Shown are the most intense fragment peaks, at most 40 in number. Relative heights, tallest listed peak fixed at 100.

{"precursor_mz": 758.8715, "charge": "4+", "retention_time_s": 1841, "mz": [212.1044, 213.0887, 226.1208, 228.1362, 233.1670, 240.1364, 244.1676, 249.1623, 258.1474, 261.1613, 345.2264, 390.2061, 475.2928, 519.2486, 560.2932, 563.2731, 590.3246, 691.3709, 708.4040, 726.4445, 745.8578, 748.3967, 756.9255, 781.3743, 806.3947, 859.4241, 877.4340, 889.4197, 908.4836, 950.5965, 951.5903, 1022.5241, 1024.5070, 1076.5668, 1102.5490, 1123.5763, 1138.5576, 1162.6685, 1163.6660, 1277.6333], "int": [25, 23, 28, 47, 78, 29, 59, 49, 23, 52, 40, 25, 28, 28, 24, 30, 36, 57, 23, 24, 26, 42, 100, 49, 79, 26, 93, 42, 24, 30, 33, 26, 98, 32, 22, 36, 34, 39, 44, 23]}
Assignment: FLEEVKNNYHSEAFSVNFADSEEAKK [probable]
Monoisotopic mass: 3031.4199 Da
Share of listed intensity explained: 44%
Backbone bonds with an ion: 11 of 25
Observed mass: 3031.457 Da
Order not shown by the fragments: F1-L2, V5-E12, F14-V16, S21-E22, E23-K26
Peak annotations:
233.17 a2
261.16 b2
390.21 b3
475.29 y4
519.25 b4
691.37 y6
745.86 b12^2
781.37 b13^2
806.39 y7
859.42 y8-H2O
877.43 y8
889.42 b15-H2O^2
1024.51 y9
1138.56 y10

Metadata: The study's record names Rattus norvegicus and Cavia porcellus. The sample: run type: fraction series; material: cochlea (whole tissue); health: healthy; extract: SDS-PAGE in-gel trypsin digest; fraction: gel slice 4. Peptides were produced with trypsin as the protease. MS2 spectra: HCD, acquired on Q Exactive.